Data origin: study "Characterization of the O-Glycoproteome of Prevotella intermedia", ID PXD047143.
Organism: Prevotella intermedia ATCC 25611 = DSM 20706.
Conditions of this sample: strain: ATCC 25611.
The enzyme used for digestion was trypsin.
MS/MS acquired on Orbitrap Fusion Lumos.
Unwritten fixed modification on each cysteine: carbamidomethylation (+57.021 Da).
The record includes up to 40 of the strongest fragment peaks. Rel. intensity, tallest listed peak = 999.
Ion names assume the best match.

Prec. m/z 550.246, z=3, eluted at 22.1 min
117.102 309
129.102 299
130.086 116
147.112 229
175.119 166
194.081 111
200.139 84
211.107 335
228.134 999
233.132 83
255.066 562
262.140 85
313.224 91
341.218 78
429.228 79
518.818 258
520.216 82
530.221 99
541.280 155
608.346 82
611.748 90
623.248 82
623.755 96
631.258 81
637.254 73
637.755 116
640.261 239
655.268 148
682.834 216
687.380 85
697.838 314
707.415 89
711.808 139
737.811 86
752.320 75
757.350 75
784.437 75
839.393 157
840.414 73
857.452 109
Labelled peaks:
129.102  y1-H2O
130.086  y1-NH3
147.112  y1
200.139  a2
211.107  b2-NH3
228.134  b2
262.140  y2
313.224  a3
341.218  b3
637.755  b11++
Ranked matches:
  VQISAGHDREQLDK plus an iron(III) ion in place of three protons (+52.911 Da), site not determined: about even, 40%
  anything else: about even, 60%
Neutral mass: 1647.716 Da